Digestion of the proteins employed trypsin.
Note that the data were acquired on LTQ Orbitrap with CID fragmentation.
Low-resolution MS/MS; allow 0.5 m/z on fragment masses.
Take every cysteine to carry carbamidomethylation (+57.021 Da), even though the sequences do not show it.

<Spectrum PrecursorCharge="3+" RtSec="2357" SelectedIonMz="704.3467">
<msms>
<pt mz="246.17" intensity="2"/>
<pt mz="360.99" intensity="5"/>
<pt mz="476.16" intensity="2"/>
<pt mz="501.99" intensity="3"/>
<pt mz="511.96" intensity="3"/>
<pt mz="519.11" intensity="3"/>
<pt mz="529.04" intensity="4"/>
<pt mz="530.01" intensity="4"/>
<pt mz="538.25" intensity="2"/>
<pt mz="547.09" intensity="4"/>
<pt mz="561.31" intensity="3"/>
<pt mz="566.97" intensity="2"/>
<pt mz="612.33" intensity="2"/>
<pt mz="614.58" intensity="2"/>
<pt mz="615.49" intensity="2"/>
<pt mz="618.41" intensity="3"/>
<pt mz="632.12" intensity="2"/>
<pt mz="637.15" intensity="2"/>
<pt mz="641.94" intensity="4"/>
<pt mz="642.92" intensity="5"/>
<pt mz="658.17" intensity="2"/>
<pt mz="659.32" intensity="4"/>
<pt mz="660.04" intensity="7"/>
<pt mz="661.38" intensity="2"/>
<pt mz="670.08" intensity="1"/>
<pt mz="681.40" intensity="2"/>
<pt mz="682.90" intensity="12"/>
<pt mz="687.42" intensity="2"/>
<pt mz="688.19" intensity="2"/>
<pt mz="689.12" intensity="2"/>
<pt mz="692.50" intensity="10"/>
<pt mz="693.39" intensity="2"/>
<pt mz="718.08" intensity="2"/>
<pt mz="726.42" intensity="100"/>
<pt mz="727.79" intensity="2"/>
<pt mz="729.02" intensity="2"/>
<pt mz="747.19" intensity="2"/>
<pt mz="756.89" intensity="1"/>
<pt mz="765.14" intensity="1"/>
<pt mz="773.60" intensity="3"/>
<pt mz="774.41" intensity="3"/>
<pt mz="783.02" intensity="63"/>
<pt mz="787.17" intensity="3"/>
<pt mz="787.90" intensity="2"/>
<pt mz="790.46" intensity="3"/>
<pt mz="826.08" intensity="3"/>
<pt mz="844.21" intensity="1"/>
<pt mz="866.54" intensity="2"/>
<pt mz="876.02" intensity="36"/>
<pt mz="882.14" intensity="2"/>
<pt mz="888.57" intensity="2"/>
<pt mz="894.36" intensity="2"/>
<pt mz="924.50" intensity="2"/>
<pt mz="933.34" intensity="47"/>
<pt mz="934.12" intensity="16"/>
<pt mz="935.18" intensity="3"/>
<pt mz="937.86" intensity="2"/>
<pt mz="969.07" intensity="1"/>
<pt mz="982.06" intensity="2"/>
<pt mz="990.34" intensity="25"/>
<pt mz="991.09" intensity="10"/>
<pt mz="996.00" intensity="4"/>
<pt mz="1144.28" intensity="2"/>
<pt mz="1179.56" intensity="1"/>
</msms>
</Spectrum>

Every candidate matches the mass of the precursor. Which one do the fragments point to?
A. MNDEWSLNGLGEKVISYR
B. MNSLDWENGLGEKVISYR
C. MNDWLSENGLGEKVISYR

Result: C, MNDWLSENGLGEKVISYR. How many b and y ions does each candidate match? 16 for A, 16 for B and 21 for C.

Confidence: 99%
Marked peaks:
| m/z | ion |
|---|---|
| 726.42 | y13++ |
| 783.02 | y14++ |
| 933.34 | y16++ |
| 876.02 | y15++ |
| 990.34 | b8+ |
| 682.90 | y12++ |
| 660.04 | b5+ |
| 360.99 | b3+ |
| 530.01 | b4-NH3+ |
| 547.09 | b4+ |
| 529.04 | b4-H2O+ |
| 519.11 | a4+ |
| 561.31 | y10++ |
| 618.41 | y11++ |
| 787.17 | b14++ |
| 476.16 | y8++ |
| 538.25 | y4+ |